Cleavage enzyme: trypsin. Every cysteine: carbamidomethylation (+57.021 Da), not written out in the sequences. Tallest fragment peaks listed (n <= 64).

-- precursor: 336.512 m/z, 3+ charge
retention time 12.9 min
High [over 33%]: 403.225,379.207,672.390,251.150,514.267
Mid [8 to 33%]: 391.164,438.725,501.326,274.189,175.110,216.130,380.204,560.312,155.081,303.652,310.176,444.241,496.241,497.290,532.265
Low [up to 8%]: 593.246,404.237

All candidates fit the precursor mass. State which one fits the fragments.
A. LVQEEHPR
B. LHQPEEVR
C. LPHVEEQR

LHQPEEVR, labeled B. b and y ions that find a matching peak: 0 for A, 5 for B and 0 for C.

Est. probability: 99%
Matched peaks:
251.150 b2
274.189 y2
379.207 b3
403.225 y3
438.725 y7-H2O++
514.267 y4-H2O
532.265 y4